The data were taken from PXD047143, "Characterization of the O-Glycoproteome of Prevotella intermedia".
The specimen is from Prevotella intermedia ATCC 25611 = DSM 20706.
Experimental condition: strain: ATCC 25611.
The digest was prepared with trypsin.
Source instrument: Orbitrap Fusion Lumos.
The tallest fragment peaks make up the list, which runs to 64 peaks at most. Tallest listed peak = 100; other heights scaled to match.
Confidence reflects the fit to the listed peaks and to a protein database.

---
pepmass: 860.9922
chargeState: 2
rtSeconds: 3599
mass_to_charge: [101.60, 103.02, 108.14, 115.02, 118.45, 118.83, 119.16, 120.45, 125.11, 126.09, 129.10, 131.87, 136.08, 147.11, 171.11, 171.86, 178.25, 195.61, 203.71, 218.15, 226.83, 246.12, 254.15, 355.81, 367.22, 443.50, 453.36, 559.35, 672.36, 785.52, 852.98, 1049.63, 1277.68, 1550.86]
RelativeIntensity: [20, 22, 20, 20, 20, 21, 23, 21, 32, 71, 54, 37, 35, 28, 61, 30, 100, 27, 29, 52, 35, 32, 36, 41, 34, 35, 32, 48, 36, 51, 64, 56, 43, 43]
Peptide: (+42.01)-KTTADITYLIDLLAK
Reliability: 90%
Modified residues: acetylation on the N-terminus
Error: +2.3 ppm
Explained intensity: 42%
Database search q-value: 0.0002
Peaks accounted for: y1-H2O+ 129.10 | imm(Y) 136.08 | y1+ 147.11 | b1+ 171.11 | y2+ 218.15 | b2-H2O+ 254.15 | y5+ 559.35 | b6+ 672.36 | y7+ 785.52 | y9+ 1049.63 | b11+ 1277.68 | y14+ 1550.86